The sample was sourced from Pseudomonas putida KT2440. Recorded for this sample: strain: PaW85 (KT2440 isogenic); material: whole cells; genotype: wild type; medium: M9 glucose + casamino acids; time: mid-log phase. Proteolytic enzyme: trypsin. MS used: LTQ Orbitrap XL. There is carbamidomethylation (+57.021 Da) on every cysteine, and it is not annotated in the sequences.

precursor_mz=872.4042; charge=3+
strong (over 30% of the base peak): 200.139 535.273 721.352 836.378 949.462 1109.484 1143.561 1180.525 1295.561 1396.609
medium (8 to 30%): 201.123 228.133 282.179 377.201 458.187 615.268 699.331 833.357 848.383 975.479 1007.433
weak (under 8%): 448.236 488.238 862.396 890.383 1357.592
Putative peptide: NLDDLQYGVSITDACIDWSATEK with an M+1 precursor
Est. probability: 99%
Could also be: none in contention
Molecular formula: C112H172N28O42S; Bonds covered: 15 of 22; Source protein: Phospho-2-dehydro-3-deoxyheptonate aldolase (aroF-I, Q88KG6); Protein positions: 329-351; Taxon: Pseudomonas putida; Observed mass: 2614.191 Da (M+1 peak)
Identified fragments:
mz,ion
377.20,y3
448.24,y4
535.27,y5
721.35,y6
836.38,y7
949.46,y8
1109.48,y9
1180.53,y10
1295.56,y11
1396.61,y12
848.38,y15 2+
228.13,b2
458.19,b4
699.33,b6
862.40,b7
200.14,a2
201.12,internal SI